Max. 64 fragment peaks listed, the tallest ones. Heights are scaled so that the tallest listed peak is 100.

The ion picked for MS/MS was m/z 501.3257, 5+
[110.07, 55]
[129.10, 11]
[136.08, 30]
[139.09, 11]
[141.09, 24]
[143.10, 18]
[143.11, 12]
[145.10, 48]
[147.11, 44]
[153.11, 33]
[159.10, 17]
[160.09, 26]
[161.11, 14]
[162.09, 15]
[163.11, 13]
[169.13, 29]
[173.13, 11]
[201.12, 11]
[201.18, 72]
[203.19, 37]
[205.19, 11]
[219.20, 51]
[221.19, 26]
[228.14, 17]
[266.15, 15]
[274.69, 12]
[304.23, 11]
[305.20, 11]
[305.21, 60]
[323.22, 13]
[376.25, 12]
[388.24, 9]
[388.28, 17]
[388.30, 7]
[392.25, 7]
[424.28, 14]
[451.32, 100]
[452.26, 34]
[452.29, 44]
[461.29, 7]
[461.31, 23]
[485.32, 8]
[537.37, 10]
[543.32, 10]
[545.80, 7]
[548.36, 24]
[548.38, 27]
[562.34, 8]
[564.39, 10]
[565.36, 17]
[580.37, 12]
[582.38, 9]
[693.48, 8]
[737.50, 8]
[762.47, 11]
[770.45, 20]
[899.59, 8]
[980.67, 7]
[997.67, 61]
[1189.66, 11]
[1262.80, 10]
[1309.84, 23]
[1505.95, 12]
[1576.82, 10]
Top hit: (itraq8)-FLK(itraq8)PVSIEK(itraq8)PK(itraq8)
Conf.: near certain, 99%
Next best: nothing close
Formula: C90[13C]28H200N26[15N]4O27
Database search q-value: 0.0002
Protein match: Dipeptidylpeptidase IV N-terminal domain-containing protein (Ahy_A08g038268, A0A445BT13)
Protein's organism: Arachis hypogaea
Measured neutral mass: 2501.592 Da
Stretches of unproven order: P4-V5, S6-E8
Marked peaks:
  451.32 y1
  997.67 b3
  305.21 whole tag
  452.29 b1
  548.38 y2
  1309.84 y6
  565.36 b2
  424.28 a1
  1505.95 y8
  274.69 y2^2
  762.47 internal-SIEK(itraq8)
  537.37 a2
  1262.80 b6-H2O
  980.67 y3

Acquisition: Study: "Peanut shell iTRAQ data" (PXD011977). Species: Arachis hypogaea. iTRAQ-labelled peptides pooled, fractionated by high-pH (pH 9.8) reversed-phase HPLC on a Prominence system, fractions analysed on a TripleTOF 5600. Experimental condition: run type: fraction series; material: shell; extract: high-pH reversed-phase peptide fraction; itraq channels: mixed treatment conditions. Digestion: trypsin. Instrument of acquisition: TripleTOF 5600.